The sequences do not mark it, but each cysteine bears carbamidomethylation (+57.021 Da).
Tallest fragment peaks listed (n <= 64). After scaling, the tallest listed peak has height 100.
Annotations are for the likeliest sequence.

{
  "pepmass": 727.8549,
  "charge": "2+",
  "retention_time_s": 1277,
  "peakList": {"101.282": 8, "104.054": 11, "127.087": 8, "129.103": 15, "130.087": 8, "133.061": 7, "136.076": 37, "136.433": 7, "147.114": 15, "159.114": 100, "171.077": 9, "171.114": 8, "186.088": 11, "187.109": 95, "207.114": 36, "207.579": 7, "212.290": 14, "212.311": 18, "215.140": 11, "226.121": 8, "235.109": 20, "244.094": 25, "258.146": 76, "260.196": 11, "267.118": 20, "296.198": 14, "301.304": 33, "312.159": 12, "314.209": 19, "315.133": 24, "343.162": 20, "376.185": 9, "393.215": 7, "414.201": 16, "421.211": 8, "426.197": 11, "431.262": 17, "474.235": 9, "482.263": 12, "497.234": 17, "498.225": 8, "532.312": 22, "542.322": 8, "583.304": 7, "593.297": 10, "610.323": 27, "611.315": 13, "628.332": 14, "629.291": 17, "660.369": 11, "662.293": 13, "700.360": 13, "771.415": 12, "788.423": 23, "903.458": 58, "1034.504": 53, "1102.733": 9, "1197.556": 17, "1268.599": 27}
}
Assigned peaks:
159.114  a2
187.109  b2
258.146  b3
903.458  y8
1034.504  y9
136.076  imm(Y)
207.114  int AY-CO
1268.599  y11
244.094  int DQ
788.423  y7
532.312  y5
235.109  int AY
1197.556  y10
431.262  y4
129.103  y1-H2O
147.114  y1
104.054  imm(M)
660.369  y6
260.196  y2
421.211  b4
130.087  y1-NH3
171.114  int VA
393.215  a4
Top hit: SVAYMDQQTGNLK (firm, 99%)
Mods: none
Calculated mass: 1453.6871 Da
Explained intensity: 60%
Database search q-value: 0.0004
Source protein: Collagen alpha-1(I) chain (COL1A1, P02452)
Residues whose order the peaks leave open: S1-V2, G10-N11

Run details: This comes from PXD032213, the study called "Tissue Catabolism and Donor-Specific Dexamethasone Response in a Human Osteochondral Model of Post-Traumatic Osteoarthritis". Taxonomy: Homo sapiens. Conditions of this sample: material: explant culture medium; clinical group: normal (Collins grade 0-1); treatment: no treatment; time: pooled medium days 3-21; medium: low-glucose phenol red-free DMEM. Proteolytic enzyme: trypsin. Instrument: Q Exactive HF-X; fragmentation: HCD.